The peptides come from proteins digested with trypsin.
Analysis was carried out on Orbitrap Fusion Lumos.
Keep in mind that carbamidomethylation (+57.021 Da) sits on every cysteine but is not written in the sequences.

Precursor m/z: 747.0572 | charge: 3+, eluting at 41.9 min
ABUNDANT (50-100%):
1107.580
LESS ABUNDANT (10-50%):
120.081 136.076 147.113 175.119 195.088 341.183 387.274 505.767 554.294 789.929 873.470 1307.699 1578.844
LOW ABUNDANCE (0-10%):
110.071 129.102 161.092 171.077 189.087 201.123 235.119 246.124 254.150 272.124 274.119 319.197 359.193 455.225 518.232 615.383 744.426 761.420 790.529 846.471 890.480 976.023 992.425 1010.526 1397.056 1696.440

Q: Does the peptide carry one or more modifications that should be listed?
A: None to report.

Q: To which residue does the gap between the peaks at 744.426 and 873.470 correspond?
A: Measured gap 129.044 versus residue mass 129.043: a match to glutamate (E).

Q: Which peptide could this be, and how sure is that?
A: STTGNSIGTLSLPHEEIDVIR [99%]

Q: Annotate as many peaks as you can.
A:
m/z 175.119: y1
m/z 387.274: y3
m/z 615.383: y5
m/z 744.426: y6
m/z 873.470: y7
m/z 1010.526: y8
m/z 505.767: y8 2+
m/z 1107.580: y9
m/z 554.294: y9 2+
m/z 1307.699: y11
m/z 761.420: y13 2+
m/z 1578.844: y14
m/z 789.929: y14 2+
m/z 846.471: y15 2+
m/z 189.087: b2
m/z 171.077: b2-H2O
m/z 272.124: b3-H2O
m/z 161.092: a2
m/z 201.123: internal SI
m/z 235.119: internal PH
m/z 359.193: internal SIGT
m/z 110.071: immonium H

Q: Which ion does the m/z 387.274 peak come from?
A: It is y3 at m/z 387.274: the last 3 residues (VIR), charge 1+.

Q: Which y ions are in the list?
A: y1, y3, y5, y6, y7, y8, y9, y11, y13, y14 and y15.